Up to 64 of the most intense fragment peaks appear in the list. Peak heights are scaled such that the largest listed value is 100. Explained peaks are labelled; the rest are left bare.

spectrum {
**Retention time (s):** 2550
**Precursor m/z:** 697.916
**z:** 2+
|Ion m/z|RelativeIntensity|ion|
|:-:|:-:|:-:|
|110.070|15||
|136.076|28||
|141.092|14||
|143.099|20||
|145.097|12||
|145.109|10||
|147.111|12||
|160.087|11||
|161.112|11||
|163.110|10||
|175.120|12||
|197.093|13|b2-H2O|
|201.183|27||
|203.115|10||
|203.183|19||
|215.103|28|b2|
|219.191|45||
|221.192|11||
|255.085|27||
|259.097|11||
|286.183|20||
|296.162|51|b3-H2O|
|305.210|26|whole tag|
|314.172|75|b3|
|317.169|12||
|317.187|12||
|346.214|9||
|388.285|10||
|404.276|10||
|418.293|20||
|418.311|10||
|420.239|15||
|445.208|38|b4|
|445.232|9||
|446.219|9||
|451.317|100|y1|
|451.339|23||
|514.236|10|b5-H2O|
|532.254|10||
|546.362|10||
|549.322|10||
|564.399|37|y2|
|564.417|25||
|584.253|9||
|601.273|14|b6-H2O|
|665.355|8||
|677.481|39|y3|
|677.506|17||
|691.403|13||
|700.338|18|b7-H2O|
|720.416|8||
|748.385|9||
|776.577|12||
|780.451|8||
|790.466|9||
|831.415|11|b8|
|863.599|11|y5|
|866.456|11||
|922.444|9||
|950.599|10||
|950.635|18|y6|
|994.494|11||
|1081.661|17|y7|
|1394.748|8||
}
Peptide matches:
1. (ac)-ATVMSSVLLK(itraq8): 99%
Elemental formula: C55[13C]7H111N14[15N]O18S
Calculated mass: 1393.8157 Da
Matched intensity: 43%
Bond coverage: 7 of 9
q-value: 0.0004

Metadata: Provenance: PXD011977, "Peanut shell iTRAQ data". The sample analysed here came from Arachis hypogaea. Experimental condition: run type: fraction series; material: shell; extract: high-pH reversed-phase peptide fraction; itraq channels: mixed treatment conditions. Digestion enzyme: trypsin. Spectrometer: TripleTOF 5600.